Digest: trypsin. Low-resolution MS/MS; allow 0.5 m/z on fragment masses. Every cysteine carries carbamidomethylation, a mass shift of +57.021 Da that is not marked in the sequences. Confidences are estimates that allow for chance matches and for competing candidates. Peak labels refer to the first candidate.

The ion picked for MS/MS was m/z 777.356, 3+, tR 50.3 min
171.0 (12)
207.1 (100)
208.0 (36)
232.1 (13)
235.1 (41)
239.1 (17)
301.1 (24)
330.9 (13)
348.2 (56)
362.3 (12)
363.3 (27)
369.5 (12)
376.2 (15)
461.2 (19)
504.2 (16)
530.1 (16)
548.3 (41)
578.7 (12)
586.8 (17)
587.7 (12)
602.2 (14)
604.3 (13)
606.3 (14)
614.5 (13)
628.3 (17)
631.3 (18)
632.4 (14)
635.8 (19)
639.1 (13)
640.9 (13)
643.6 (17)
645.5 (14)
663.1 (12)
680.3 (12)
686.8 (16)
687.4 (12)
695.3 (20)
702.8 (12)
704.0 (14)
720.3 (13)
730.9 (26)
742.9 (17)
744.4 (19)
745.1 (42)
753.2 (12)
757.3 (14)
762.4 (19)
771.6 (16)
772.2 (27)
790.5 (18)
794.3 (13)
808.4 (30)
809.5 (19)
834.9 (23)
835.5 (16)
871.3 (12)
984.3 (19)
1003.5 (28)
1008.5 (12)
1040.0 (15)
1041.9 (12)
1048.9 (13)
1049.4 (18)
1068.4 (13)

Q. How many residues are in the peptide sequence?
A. Residue count: 19.

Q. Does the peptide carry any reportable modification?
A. Yes, oxidation on M14.

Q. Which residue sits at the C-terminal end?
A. K, that is, lysine.

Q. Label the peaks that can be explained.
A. a2+ (207.1), b2+ (235.1), y4++ (239.1), y3+ (348.2), b8++ (504.2), y5+ (548.3), y6+ (695.3), parent-H2O+++ (771.6), y7+ (808.4), y7+ 13C (809.5), b17++ or y17++ (1048.9)

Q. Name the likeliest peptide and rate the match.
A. SFQYHSKEQQCVIM(ox)AENSK
ID confidence: 99%
Competing matches: nothing close

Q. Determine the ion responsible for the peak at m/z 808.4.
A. m/z 808.4 is assigned as y7+, that is, the last 7 residues (IMAENSK), charge 1+.

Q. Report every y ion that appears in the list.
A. y3, y4, y5, y6 and y7.